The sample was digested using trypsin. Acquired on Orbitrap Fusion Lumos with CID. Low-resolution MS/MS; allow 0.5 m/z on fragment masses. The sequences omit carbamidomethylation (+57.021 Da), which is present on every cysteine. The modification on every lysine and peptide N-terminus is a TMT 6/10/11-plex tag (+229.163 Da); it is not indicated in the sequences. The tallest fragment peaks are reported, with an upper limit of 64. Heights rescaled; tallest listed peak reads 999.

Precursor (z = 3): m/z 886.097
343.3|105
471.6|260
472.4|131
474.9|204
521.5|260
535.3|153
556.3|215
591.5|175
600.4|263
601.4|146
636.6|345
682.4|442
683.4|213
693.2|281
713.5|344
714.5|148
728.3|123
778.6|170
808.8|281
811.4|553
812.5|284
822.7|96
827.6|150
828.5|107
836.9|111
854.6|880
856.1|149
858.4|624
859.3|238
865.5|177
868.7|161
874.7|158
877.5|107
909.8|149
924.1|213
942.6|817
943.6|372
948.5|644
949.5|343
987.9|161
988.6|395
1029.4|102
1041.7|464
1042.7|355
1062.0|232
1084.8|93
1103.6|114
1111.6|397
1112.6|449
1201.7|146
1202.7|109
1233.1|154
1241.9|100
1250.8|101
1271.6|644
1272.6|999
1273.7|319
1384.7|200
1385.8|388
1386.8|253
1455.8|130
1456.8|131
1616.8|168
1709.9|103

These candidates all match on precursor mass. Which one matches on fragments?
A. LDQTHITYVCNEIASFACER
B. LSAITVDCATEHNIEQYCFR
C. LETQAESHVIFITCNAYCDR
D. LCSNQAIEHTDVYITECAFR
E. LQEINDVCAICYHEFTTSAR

Choice E (LQEINDVCAICYHEFTTSAR). A count of matched b and y ions gives 10 for A, 4 for B, 7 for C, 6 for D and 28 for E.

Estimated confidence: confident
Marked peaks:
* 1272.6 = b9
* 942.6 = b6
* 1271.6 = y10
* 948.5 = y8
* 811.4 = y7
* 1041.7 = b7
* 682.4 = y6
* 1111.6 = y9
* 1385.8 = b10
* 943.6 = b6+i
* 1042.7 = b7+i
* 636.6 = y10^2
* 713.5 = b4
* 949.5 = y8+i
* 1273.7 = b9+i
* 812.5 = y7+i
* 808.8 = y13^2
* 693.2 = y11^2
* 600.4 = b3
* 521.5 = b7^2
* 1386.8 = b10+i
* 1062.0 = b15^2
* 556.3 = y9^2
* 683.4 = y6+i
* 474.9 = y8^2
* 1384.7 = y11
* 987.9 = b14^2
* 535.3 = y5
* 827.6 = b5
* 714.5 = b4+i
* 1201.7 = b8
* 1456.8 = y12+i
* 1455.8 = y12
* 728.3 = y12^2
* 1202.7 = b8+i
* 343.3 = b1
* 1029.4 = y17^2
* 1241.9 = b19^2
* 1084.8 = y18-H2O^2